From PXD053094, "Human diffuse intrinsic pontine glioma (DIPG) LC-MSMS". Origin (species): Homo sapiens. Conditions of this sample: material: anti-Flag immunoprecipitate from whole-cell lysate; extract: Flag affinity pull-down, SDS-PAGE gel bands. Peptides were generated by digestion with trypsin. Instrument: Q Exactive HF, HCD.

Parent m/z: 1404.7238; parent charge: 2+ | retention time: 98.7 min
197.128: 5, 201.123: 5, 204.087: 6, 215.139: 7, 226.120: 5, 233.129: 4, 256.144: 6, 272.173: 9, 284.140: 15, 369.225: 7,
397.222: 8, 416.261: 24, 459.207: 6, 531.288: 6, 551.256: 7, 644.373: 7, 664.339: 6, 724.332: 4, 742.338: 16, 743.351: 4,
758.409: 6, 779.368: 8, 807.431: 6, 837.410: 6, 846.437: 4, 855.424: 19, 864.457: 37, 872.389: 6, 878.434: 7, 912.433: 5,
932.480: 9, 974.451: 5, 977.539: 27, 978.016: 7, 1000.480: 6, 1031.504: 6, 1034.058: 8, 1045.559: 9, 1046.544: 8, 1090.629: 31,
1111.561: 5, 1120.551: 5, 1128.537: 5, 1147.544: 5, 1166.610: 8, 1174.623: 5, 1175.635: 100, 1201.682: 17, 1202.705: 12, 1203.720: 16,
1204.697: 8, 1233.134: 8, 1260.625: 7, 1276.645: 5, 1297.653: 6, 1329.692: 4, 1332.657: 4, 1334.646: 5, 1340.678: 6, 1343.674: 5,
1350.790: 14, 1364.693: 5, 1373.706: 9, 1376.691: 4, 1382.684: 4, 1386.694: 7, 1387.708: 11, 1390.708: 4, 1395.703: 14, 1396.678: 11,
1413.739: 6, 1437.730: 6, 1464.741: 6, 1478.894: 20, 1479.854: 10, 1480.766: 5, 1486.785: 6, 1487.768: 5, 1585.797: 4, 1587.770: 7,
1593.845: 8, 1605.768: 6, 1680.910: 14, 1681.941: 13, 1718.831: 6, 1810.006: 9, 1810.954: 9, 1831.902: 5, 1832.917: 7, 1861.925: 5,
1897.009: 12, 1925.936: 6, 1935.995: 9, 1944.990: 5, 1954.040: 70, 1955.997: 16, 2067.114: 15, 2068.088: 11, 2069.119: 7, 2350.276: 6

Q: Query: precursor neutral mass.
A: Neutral mass = 2 × (m/z − 1.00728) = 2807.433 Da.

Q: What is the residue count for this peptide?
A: Its length is 24 residues.

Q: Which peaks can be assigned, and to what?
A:
y3	416.261
y4	531.288
y5	644.373
y6	807.431
y7	864.457
y8	977.539
y9	1090.629
y10	1203.720
y11	1350.790
y12	1478.894
y14	1680.910
y15	1810.006
y16	1897.009
y17	1954.040
y18	2067.114
y18++	1034.058
y20	2350.276
y20++	1175.635
y21++	1233.134
y22++	1297.653
b2	215.139
b4	459.207
b6	742.338
b7	855.424
b8	912.433
b10	1128.537
b14	1605.768
b15	1718.831
b16	1831.902
b17	1944.990
y7-H2O	846.437
y17-H2O	1935.995
y20-H2O++	1166.610
b2-H2O	197.128
b6-H2O	724.332
b7-H2O	837.410
precursor-H2O++	1395.703
internal-PW-CO	256.144
internal-PW	284.140
internal-PWI	397.222
b16 13C	1832.917

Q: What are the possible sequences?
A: TLEDPWIGSESDKFILLGYLDQLR
Probability: 99%

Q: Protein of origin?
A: DnaJ homolog subfamily C member 16 (DNAJC16, Q9Y2G8), residues 463 to 486.